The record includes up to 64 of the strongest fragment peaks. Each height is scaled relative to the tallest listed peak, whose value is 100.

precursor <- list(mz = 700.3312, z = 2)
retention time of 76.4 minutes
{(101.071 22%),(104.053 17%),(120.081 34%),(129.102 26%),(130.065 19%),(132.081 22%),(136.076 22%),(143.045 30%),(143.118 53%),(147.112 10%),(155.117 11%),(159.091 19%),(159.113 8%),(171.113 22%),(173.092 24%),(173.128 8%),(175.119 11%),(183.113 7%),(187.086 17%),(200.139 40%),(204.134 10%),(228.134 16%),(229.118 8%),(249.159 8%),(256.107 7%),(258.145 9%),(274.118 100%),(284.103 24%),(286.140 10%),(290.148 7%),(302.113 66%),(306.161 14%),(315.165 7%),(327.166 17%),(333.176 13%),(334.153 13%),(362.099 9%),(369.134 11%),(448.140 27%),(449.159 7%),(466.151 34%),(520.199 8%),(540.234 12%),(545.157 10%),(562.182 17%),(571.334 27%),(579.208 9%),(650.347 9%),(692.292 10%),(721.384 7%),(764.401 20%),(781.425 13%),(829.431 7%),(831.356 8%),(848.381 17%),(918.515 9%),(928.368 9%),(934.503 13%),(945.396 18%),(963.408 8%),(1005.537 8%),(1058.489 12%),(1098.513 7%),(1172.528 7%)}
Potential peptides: {"AVMDDFAAFVE[Carbamidomethyl]K": 0.75}
Neutral mass: 1398.648 Da
Annotation: 143.118: a2, 120.081: imm(F), 129.102: y1-H2O, 171.113: b2, 104.053: imm(M), 333.176: y2, 147.112: y1, 650.347: y5, 721.384: y6, 315.165: y2-H2O, 1098.513: y9

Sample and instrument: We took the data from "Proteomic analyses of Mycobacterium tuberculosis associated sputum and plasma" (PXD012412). Organisms in this study: Mycobacterium tuberculosis and Homo sapiens. Proteomic survey of sputum and blood plasma from people with active tuberculosis, latent tuberculosis and healthy individuals, aiming to find biomarkers that distinguish infection outcomes. Conditions of this sample: extract: FASP tryptic digest. The proteins were cleaved with trypsin. Note that the data were acquired on Q Exactive with HCD fragmentation.